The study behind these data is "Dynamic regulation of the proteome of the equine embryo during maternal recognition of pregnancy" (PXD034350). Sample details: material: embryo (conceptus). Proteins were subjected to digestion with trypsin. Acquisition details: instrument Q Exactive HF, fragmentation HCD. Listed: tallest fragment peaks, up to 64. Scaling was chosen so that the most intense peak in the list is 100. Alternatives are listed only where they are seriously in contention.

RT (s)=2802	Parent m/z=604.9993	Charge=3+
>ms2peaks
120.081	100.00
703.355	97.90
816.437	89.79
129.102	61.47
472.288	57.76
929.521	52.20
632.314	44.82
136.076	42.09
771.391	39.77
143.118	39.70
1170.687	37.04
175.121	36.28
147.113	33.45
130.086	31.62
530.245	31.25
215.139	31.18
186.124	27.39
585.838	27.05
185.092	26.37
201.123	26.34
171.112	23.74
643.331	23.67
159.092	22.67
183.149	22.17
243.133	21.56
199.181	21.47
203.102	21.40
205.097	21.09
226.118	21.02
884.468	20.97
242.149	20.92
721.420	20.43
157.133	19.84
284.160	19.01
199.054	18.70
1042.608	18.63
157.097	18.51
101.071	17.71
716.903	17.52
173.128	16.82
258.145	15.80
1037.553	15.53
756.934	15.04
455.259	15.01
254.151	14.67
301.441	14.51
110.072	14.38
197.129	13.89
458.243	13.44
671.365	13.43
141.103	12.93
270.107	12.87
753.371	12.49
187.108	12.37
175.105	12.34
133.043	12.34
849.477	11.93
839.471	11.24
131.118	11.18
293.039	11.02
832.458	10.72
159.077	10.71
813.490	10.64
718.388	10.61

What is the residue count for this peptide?
Length: 16 residues.

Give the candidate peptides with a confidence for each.
LEDTALQILLAC(+57.02)PISR
Estimated confidence: confident, 99%

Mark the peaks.
  101.071 imm Q
  133.043 imm C(cam)
  175.121 y1
  215.139 a2
  243.133 b2
  455.259 y4-NH3
  458.243 internal LLAC(+57.02)
  472.288 y4
  530.245 b5
  585.838 y10^2+
  632.314 y5
  643.331 b6
  703.355 y6
  753.371 b7-H2O
  771.391 b7
  816.437 y7
  884.468 b8
  929.521 y8
  1042.608 y9

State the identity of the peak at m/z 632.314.
m/z 632.314 is labelled y5, which refers to the last 5 residues (CPISR), charge 1+.

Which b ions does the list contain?
b2, b5, b6, b7 and b8.

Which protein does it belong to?
Leucine-rich PPR motif-containing protein, mitochondrial (LRPPRC, F6YN63), residues 351 to 366.

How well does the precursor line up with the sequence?
Against the calculated m/z of 605.0011, the error is -3.0 ppm.